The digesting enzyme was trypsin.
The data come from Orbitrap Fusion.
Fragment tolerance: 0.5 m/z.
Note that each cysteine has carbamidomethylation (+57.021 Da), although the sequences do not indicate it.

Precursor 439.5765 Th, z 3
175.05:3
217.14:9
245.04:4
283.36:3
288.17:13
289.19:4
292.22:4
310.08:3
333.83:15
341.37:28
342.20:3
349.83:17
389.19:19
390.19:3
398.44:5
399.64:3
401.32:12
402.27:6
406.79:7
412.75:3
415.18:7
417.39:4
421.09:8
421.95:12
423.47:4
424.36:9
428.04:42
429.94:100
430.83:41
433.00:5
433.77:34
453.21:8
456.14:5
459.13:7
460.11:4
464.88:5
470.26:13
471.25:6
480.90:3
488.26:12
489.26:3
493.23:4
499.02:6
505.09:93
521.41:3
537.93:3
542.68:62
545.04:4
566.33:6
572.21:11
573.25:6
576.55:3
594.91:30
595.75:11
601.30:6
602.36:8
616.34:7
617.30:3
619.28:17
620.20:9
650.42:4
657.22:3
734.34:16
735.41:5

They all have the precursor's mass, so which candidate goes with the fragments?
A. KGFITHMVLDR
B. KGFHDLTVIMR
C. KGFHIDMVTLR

The answer is C.

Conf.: confident
Fragment annotation: y1 (175.05) | y2 (288.17) | y3 (389.19) | y4 (488.26) | y5 (619.28) | y6 (734.34) | y7++ (424.36) | y10++ (594.91) | b5++ (292.22) | b6++ (349.83) | b10++ (572.21) | b4-NH3 (453.21) | b4 or y4-H2O (470.26) | prec-H2O+++ (433.77) | y3 isotope (390.19) | y4 isotope (489.26) | y5 isotope (620.20) | y6 isotope (735.41)